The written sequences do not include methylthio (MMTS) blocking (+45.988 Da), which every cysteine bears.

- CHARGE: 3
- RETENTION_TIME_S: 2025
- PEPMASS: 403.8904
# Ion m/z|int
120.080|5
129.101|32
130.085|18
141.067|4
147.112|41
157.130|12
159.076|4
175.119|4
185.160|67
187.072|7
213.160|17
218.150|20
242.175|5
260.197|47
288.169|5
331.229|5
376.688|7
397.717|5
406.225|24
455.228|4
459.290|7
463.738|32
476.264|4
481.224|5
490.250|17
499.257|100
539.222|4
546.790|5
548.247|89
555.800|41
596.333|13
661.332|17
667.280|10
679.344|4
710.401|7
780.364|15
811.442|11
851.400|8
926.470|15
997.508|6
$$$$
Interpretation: VLADTNHQIAK
Assignment confidence: very strong
Could also be: none
Modifications: none | Monoisotopic mass: 1208.6513 Da | Protein match: thioredoxin-dependent peroxiredoxin (HPBE_LOCUS24496, A0A183GP77) | Species: Heligmosomoides polygyrus | Neutral mass: 1208.649 Da | Termini: one end was not made by the enzyme
Labelled peaks: 147.112 y1; 218.150 y2; 459.290 y4; 710.401 y6; 811.442 y7; 406.225 y7²⁺; 926.470 y8; 463.738 y8²⁺; 997.508 y9; 499.257 y9²⁺; 555.800 y10²⁺; 213.160 b2; 129.101 y1-H2O; 130.085 y1-NH3; 455.228 y8-NH3²⁺; 490.250 y9-H2O²⁺; 546.790 y10-H2O²⁺; 159.076 internal-AD-CO; 187.072 internal-AD

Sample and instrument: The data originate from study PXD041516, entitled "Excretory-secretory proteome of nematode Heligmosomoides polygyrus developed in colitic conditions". The sample was sourced from Heligmosomoides polygyrus bakeri. Experimental condition: material: excretory-secretory products; time: L4 stage (6 days post infection). Peptides were generated by digestion with trypsin. The experiment used LTQ Orbitrap Elite as its mass spectrometer.